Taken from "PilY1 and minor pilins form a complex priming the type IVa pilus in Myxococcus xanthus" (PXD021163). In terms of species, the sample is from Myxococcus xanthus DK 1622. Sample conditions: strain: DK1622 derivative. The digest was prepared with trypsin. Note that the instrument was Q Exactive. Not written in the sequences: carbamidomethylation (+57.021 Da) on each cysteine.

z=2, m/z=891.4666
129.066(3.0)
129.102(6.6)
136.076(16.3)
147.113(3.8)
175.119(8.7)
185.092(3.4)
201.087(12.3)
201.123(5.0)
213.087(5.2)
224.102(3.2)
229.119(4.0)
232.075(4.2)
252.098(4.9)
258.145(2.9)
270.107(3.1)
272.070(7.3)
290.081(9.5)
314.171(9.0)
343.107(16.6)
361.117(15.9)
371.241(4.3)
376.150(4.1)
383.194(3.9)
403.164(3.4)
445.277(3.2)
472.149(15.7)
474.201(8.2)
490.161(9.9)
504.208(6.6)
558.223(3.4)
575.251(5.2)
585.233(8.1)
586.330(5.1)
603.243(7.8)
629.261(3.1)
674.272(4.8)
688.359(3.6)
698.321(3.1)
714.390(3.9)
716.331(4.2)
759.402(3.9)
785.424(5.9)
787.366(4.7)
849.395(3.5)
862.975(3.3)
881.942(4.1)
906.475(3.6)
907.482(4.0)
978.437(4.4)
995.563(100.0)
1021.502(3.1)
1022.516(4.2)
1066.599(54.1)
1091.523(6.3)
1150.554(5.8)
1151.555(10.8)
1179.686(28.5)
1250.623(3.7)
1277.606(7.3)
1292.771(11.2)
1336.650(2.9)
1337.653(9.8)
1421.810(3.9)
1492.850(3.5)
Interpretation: ECAELLAPLAQGGTPVR - 99%
Chemical formula: C76H128N22O25S
Matched intensity: 68%
Organism: Myxococcus xanthus
Observed mass: 1780.919 Da
Order not shown by the fragments: E1-C2, P8-L9, G12-T14, P15-V16
Interpreted peaks:
175.119	y_1
201.087	int AE
232.075	int CA
272.070	b_2-H2O
290.081	b_2
314.171	int AEL
343.107	b_3-H2O
361.117	b_3
371.241	y_3
472.149	b_4-H2O
474.201	int CAEL
490.161	b_4
575.251	a_5
585.233	b_5-H2O
586.330	y_6
603.243	b_5
698.321	b_6-H2O
714.390	y_7
716.331	b_6
785.424	y_8
787.366	b_7
995.563	y_10
1066.599	y_11
1179.686	y_12
1292.771	y_13
1421.810	y_14
1492.850	y_15
Apparently also in the isolation window: DLSGASVEDFATQAAAAR (2+, m/z 890.43): b_2 229.119, y_9 906.475, y_10 1021.502, y_11 1150.554, y_13 1336.650